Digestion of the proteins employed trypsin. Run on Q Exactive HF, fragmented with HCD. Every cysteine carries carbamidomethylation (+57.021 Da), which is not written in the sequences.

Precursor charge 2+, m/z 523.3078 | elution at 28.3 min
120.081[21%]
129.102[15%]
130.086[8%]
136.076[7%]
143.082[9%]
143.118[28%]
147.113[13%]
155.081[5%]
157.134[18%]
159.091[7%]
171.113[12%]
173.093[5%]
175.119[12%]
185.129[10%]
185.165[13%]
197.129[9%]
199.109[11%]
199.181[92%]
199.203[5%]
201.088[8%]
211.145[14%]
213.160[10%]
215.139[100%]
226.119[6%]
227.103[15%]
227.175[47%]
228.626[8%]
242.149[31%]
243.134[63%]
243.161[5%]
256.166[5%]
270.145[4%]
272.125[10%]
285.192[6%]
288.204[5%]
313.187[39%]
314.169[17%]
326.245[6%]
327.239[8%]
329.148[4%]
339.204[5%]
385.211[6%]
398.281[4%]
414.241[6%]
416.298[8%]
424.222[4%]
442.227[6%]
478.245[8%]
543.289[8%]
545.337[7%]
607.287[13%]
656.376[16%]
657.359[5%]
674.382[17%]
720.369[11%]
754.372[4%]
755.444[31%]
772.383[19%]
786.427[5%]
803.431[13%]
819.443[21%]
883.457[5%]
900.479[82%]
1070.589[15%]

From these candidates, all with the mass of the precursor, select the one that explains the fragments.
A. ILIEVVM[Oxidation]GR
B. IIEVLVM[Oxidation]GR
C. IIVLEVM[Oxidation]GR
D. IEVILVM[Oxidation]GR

Chosen: C (IIVLEVM[Oxidation]GR). Matching b and y ions: 4 for A, 4 for B, 7 for C and 3 for D.

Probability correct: 99%
Marked peaks: 175.119 y1 | 199.181 a2 | 227.175 b2 | 326.245 b3 | 478.245 y4 | 543.289 y5-CH4SO | 607.287 y5 | 656.376 y6-CH4SO | 720.369 y6 | 755.444 y7-CH4SO | 819.443 y7